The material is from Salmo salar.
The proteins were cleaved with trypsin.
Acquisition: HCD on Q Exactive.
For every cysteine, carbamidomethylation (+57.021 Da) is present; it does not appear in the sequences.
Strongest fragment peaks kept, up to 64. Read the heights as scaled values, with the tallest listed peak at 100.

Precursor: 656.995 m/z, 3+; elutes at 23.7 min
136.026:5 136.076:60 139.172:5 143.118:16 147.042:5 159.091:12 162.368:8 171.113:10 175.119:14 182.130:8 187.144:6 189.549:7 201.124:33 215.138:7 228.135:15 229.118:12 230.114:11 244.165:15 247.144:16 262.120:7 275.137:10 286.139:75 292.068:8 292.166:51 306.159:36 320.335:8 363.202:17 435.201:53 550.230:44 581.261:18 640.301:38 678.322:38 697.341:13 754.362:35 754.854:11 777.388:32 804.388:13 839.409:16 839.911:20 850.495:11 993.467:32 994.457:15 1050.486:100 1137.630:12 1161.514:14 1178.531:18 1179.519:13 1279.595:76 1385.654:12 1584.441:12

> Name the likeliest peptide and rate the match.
{"YKAVDITQGSEVKDEMR": "99%"}

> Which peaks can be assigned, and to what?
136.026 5 ?
136.076 60 immonium Y
139.172 5 ?
143.118 16 int AV-CO
147.042 5 ?
159.091 12 ?
162.368 8 ?
171.113 10 int AV
175.119 14 y1
182.130 8 ?
187.144 6 int IT-CO
189.549 7 ?
201.124 33 int DI-CO
215.138 7 int IT
228.135 15 ?
229.118 12 int DI
230.114 11 int TQ
244.165 15 ?
247.144 16 ?
262.120 7 ?
275.137 10 b2-NH3
286.139 75 int AVD
292.068 8 ?
292.166 51 b2
306.159 36 y2
320.335 8 ?
363.202 17 b3
435.201 53 y3
550.230 44 y4
581.261 18 y10-NH3^2+
640.301 38 y11^2+
678.322 38 y5
697.341 13 ?
754.362 35 y13^2+
754.854 11 ?
777.388 32 y6
804.388 13 ?
839.409 16 y15^2+
839.911 20 y15^2+ iso1
850.495 11 ?
993.467 32 y8
994.457 15 ?
1050.486 100 y9
1137.630 12 ?
1161.514 14 y10-NH3
1178.531 18 ?
1179.519 13 ?
1279.595 76 y11
1385.654 12 ?
1584.441 12 ?

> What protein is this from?
SH3 domain-binding glutamic acid-rich-like protein 3 (SH3L3, B5X6G0), residues 34 to 50.

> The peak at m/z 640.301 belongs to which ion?
At m/z 640.301 the ion is y11^2+, which denotes the last 11 residues (TQGSEVKDEMR), charge 2+.

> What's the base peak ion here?
Peak at m/z 1050.486, assigned y9: the last 9 residues (GSEVKDEMR), charge 1+.